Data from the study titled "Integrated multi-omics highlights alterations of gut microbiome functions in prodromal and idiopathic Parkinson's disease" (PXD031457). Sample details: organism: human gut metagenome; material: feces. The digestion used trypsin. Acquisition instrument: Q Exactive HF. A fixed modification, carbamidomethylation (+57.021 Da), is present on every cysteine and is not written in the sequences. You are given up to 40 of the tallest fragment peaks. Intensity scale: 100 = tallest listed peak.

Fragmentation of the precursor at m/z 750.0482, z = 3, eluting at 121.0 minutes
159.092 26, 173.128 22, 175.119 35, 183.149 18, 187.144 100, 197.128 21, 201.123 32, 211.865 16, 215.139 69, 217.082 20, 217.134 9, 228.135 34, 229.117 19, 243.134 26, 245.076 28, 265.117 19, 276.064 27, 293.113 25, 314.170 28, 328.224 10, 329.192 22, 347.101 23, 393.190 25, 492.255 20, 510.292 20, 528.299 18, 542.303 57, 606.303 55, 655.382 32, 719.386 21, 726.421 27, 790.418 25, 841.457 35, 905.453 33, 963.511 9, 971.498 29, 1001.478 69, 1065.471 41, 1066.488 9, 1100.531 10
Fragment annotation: 175.12 [y1] | 393.19 [y3] | 492.26 [y4] | 606.30 [y5] | 719.39 [y6] | 790.42 [y7] | 905.45 [y8] | 1065.47 [y9] | 215.14 [b2] | 328.22 [b3] | 528.30 [b5] | 971.50 [b9] | 329.19 [y3-CH4SO] | 542.30 [y5-CH4SO] | 655.38 [y6-CH4SO] | 726.42 [y7-CH4SO] | 1001.48 [y9-CH4SO] | 197.13 [b2-H2O] | 510.29 [b5-H2O] | 187.14 [a2] | 201.12 [int. DL-CO] | 217.08 [int. TD] | 228.14 [int. LN] | 229.12 [int. DL] | 243.13 [int. LE] | 276.06 [int. CD] | 314.17 [int. LEA] | 347.10 [int. CDA]
Likeliest peptide: TILEALNTDLVCDAINVAM[Oxidation]R (confidence 99%)
Formula: C94H162N26O33S2
Theoretical neutral mass: 2247.1239 Da
Mass error: -0.5 ppm
Bonds covered: 12 of 19
Measured neutral mass: 2247.123 Da